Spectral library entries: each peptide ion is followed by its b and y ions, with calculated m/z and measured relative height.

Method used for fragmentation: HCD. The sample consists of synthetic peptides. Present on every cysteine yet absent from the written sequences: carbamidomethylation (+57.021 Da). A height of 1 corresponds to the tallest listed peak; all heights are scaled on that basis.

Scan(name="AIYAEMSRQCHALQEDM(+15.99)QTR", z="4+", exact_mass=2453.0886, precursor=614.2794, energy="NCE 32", Mz=np.array([175.119,185.128,404.225,551.261,636.282,666.288,674.300,679.296,702.975,757.330,795.330,888.399,923.389,953.919,1018.441,1036.473,1053.959,1107.510]), i=np.array([0.06,0.19,0.07,0.14,0.08,0.07,0.21,0.06,0.23,1.00,0.21,0.04,0.21,0.07,0.12,0.15,0.04,0.09]), assignment=["y1","b2","y3","y4","y15^3","y5","b11^2","y16^3","y17^3","y18^3","y6","y14^2","y7","y15^2","y16^2","y8","y17^2","y9"])

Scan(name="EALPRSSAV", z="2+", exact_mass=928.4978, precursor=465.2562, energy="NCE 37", Mz=np.array([118.086,189.123,201.087,308.674,519.289,567.325,616.341,654.357,729.425,741.389,800.462,812.426]), i=np.array([0.21,0.05,0.23,0.01,0.06,0.01,1.00,0.01,0.17,0.02,0.06,0.02]), assignment=["y1","y2","b2","y6^2","y5","b5","y6","b6","y7","b7","y8","b8"])

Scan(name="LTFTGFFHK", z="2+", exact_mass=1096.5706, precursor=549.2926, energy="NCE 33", Mz=np.array([147.113,215.139,284.172,368.692,431.240,442.227,492.751,578.309,635.330,736.378,883.446,951.472,984.494]), i=np.array([0.13,0.42,0.43,0.05,0.22,0.20,0.12,0.10,0.62,0.91,1.00,0.02,0.41]), assignment=["y1","b2","y2","y6^2","y3","y7^2","y8^2","y4","y5","y6","y7","b8","y8"])

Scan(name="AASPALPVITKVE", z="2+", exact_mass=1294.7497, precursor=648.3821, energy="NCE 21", Mz=np.array([143.081,148.060,230.114,247.129,327.166,375.224,393.242,398.203,449.784,476.271,511.287,525.321,533.829,574.856,577.345,589.356,608.340,612.864,688.424,707.409,785.477,820.493,898.561,921.540,969.598,1049.635,1066.651,1148.704,1153.683]), i=np.array([0.06,0.03,0.13,0.06,0.01,0.07,0.02,0.08,0.03,0.12,0.60,0.01,0.95,0.08,0.50,0.07,0.01,0.01,0.02,0.04,1.00,0.06,0.10,0.04,0.03,0.03,0.17,0.03,0.04]), assignment=["b2","y1","b3","y2","b4","y3","y7^2","b5","y8^2","y4","b6","b11^2","y10^2","b12^2","y11^2","y5","b7","y12^2","y6","b8","y7","b9","y8","b10","y9","b11","y10","b12","y11"])

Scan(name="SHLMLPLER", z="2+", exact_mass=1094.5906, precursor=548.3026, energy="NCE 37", Mz=np.array([175.119,225.098,235.115,304.162,338.182,340.183,469.223,504.787,514.298,627.382,758.423,871.507]), i=np.array([0.32,1.00,0.02,0.02,0.35,0.05,0.04,0.04,0.25,0.18,0.57,0.69]), assignment=["y1","b2","b4^2","y2","b3","b6^2","b4","y8^2","y4","y5","y6","y7"])